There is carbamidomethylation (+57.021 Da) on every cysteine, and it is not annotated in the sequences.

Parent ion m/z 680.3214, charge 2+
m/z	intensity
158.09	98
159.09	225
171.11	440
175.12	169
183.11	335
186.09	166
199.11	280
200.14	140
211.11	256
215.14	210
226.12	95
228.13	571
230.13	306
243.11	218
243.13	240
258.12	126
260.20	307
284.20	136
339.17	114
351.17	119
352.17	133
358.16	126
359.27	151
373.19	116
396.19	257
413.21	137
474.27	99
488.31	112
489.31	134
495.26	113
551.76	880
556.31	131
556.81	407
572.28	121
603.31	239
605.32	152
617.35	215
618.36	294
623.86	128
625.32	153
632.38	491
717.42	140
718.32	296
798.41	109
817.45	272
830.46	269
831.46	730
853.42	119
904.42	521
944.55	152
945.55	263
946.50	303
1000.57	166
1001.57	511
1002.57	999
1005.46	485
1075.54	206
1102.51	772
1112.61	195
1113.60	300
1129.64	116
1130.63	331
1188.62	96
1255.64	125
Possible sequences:
  WAPTWDEAVER (confident, 99%)
Mods: none
Formula: C62H86N16O19
Calculated mass: 1358.6255 Da
Matched intensity: 25%
Bond coverage: 7 of 10
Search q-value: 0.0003
From protein: Pyruvate carboxylase n-terminal domain (pycB, O67483)
Location: 391-401
Taxon: Aquifex aeolicus
Peaks accounted for:
y1-NH3 158.09
imm W 159.09
y1 175.12
a2 230.13
b2 258.12
y4 474.27
y9^2+ 551.76
y5 603.31
y6 718.32
y7 904.42
y8 1005.46
y9 1102.51

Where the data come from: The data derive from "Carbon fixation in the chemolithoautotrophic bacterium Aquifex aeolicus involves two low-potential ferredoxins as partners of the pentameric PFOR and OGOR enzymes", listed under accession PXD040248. The sample was taken from Aquifex aeolicus. The sample: strain: VF5; material: cells; medium: SME mineral medium with thiosulfate under H2/CO2; time: late exponential phase; extract: total protein extract (5% SDS), S-Trap digestion. Proteins were proteolysed with trypsin. How were the spectra acquired? On Q Exactive, using HCD.